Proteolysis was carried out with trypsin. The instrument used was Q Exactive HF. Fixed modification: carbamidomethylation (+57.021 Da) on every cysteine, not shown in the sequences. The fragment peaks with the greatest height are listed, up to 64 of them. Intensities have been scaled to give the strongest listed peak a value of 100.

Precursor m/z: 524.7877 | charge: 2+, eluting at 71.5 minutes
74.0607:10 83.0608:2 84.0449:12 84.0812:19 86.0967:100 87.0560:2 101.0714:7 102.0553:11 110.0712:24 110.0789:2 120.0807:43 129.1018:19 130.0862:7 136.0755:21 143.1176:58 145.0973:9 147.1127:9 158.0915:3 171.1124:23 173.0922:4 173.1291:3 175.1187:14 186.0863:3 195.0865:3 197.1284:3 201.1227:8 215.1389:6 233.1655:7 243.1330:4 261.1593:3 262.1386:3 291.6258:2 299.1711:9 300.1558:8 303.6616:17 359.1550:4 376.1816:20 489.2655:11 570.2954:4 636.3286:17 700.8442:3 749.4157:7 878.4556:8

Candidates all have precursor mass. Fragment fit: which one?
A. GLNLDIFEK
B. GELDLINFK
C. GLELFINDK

GLELFINDK, choice C. Count the b and y ions that match: 3 for A, 4 for B and 9 for C.

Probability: 0.99
Fragment ions: [(84.0449, "immonium E-H2O"), (84.0812, "immonium K-NH3"), (86.0967, "immonium L/I"), (87.0560, "immonium N"), (102.0553, "immonium E"), (120.0807, "immonium F"), (129.1018, "y1-H2O"), (130.0862, "y1-NH3"), (143.1176, "a2"), (147.1127, "y1"), (171.1124, "b2"), (215.1389, "int. LE-CO"), (233.1655, "int. LF-CO"), (243.1330, "int. LE"), (261.1593, "int. LF"), (262.1386, "y2"), (300.1558, "b3"), (359.1550, "y3-NH3"), (376.1816, "y3"), (489.2655, "y4"), (636.3286, "y5"), (749.4157, "y6"), (878.4556, "y7")]